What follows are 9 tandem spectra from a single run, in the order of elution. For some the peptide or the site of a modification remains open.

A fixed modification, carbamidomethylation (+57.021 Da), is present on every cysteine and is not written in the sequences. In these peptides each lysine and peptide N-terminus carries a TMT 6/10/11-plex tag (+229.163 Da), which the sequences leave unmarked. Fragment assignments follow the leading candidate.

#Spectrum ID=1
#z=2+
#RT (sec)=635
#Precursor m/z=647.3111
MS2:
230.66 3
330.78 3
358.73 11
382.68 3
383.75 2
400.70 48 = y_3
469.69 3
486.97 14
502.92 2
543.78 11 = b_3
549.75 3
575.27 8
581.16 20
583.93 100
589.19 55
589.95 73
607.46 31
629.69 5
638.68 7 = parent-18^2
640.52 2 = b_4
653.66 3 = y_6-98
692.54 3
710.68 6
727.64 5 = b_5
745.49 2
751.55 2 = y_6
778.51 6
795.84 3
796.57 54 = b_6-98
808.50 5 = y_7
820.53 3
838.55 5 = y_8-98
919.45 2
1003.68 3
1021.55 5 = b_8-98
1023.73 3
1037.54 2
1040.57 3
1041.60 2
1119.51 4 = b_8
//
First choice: QQGPSS[Phospho]PQR
How sure: fairly high, 90%
Other contenders: QQGPS[Phospho]SPQR (very low, 5%)
The fragments leave the site open.
Modifications: phosphorylation on S6 | Formula: C47[13C]4H86N16[15N]O20P

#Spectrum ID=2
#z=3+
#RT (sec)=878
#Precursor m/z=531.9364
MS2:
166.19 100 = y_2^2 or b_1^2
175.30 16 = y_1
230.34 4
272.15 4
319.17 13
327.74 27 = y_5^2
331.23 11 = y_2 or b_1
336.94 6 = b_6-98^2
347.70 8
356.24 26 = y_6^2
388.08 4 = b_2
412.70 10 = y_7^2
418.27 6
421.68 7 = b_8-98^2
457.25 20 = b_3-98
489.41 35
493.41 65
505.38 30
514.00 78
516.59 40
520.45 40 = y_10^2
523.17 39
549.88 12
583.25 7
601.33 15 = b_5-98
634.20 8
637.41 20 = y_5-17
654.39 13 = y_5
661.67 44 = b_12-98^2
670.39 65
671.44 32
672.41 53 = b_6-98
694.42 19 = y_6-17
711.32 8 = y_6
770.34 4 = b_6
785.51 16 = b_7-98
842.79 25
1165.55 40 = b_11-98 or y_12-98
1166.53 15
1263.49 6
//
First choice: TGS[Phospho]SGALGPPERR
How sure: fairly high, 85%
Other contenders: TGSS[Phospho]GALGPPERR (very low, 10%)
The fragments leave the site open.
Modifications: phosphorylation on S3 | Formula: C60[13C]4H110N20[15N]O24P

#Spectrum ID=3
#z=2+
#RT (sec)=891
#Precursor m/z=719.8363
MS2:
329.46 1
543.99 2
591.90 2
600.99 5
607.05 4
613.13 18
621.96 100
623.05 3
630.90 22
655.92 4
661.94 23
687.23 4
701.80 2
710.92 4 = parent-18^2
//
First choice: VTVS[Phospho]RASS[Phospho]SR
How sure: very low, 10%
Other contenders: VTVS[Phospho]RASSS[Phospho]R (very low, 10%); VTVS[Phospho]RAS[Phospho]SSR (very low, 10%); VTVSRAS[Phospho]S[Phospho]SR (very low, 5%)
The fragments leave the site open.

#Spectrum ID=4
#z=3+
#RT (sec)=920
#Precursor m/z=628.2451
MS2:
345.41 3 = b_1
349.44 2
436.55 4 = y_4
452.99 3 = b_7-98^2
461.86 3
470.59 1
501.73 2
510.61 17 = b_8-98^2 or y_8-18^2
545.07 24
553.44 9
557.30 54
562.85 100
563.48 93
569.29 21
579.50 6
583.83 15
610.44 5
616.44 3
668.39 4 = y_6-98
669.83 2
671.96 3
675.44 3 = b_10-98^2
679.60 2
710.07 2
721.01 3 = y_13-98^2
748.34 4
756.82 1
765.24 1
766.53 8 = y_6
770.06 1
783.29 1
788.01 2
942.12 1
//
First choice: DGYGGS[Phospho]RDS[Phospho]YSSSR
How sure: very low, 30%
Other contenders: DGYGGS[Phospho]RDSYS[Phospho]SSR (very low, 20%); DGYGGS[Phospho]RDSYSS[Phospho]SR (very low, 10%); DGYGGS[Phospho]RDSYSSS[Phospho]R (very low, 10%)
The fragments leave the site open.

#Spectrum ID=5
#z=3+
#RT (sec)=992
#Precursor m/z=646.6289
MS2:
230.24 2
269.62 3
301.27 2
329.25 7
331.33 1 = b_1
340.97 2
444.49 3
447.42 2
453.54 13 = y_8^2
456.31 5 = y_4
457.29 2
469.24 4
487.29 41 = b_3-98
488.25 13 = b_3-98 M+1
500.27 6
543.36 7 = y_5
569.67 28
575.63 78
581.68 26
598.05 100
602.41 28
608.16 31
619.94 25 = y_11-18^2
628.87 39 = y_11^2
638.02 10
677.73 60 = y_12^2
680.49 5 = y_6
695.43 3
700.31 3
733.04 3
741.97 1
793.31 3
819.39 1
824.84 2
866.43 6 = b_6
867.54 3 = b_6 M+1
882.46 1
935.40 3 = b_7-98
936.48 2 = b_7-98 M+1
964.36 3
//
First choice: TSS[Phospho]PPSS[Phospho]PQHSPALR
How sure: medium, 65%
Other contenders: TS[Phospho]SPPSS[Phospho]PQHSPALR (very low, 25%)
The fragments leave the site open.

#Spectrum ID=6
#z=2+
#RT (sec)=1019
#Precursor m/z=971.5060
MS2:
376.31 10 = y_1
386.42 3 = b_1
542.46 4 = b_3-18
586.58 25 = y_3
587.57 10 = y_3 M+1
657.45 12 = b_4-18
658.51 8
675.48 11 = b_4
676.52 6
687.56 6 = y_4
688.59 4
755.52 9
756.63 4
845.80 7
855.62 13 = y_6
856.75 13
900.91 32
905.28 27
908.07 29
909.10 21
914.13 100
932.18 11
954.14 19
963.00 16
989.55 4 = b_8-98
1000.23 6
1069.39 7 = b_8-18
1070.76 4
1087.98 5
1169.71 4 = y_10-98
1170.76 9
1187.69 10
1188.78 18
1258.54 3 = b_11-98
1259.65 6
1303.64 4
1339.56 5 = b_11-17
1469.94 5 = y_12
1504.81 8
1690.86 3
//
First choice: RSSDTSGS[Phospho]PATPLK
How sure: very low, 30%
Other contenders: RS[Phospho]SDTSGSPATPLK (very low, 25%); RSSDTS[Phospho]GSPATPLK (very low, 20%); RSS[Phospho]DTSGSPATPLK (very low, 15%)
The fragments leave the site open.

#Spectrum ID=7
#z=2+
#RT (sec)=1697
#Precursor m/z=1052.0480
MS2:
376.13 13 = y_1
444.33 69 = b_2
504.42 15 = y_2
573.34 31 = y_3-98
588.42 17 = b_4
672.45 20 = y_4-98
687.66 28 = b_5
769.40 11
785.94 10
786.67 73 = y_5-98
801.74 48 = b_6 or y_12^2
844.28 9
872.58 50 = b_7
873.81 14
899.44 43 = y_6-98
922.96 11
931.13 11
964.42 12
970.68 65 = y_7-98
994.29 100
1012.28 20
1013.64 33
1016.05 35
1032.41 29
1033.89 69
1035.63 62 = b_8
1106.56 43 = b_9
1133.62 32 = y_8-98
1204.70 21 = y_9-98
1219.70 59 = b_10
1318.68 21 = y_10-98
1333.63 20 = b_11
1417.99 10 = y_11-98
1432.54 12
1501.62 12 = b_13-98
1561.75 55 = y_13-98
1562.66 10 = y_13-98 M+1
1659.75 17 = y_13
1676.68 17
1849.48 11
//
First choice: VDGSVNAYAINVS[Phospho]QK
How sure: high, 99%
Modifications: phosphorylation on S13 | Formula: C83[13C]8H150N21[15N]2O31P

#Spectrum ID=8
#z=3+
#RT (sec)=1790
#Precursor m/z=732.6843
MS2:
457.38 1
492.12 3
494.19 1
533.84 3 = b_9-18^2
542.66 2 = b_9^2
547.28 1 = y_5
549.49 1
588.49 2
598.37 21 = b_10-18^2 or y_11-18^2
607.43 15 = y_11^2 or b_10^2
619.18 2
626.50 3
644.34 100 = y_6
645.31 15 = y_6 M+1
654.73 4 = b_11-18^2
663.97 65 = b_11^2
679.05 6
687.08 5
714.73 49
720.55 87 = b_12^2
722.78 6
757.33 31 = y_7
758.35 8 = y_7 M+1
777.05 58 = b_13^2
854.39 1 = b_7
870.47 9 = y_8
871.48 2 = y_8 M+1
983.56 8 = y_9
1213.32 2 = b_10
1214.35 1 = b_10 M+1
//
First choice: GGGSS[Phospho]QAETELLIPDEAGR
How sure: low, 45%
Other contenders: GGGS[Phospho]SQAETELLIPDEAGR (low, 40%)
The fragments leave the site open.

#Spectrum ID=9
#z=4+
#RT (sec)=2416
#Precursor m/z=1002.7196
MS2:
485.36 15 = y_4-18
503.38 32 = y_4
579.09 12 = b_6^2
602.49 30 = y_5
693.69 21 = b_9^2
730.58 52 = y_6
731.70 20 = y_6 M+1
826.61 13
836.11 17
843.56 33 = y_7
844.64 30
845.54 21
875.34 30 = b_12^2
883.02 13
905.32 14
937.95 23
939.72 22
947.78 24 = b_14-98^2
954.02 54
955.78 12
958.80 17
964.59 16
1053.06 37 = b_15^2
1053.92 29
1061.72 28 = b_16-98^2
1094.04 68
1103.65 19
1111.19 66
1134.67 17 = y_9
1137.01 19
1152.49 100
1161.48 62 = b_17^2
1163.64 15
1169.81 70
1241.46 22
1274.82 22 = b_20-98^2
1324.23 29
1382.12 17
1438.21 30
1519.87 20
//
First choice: KGS[Phospho]DDDGGDS[Phospho]PVQDIDTPEVDLYQLQVNTLR
How sure: low, 60%
Other contenders: KGSDDDGGDS[Phospho]PVQDIDT[Phospho]PEVDLYQLQVNTLR (very low, 20%); KGS[Phospho]DDDGGDSPVQDIDT[Phospho]PEVDLYQLQVNTLR (very low, 5%)
The fragments leave the site open.

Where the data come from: The analysed material came from Homo sapiens. Recorded for this sample: strain: ALL-5 primary acute lymphoblastic leukemia cells; material: cells (G1 phase, elutriated); health: acute lymphoblastic leukemia; medium: Iscove's Modified Dulbecco's Medium with supplements; extract: phosphopeptide enriched (TiO2 and Fe-NTA). Cleavage enzyme: trypsin. Instrument: Orbitrap Fusion Lumos. Fragment m/z values are accurate only to about 0.5.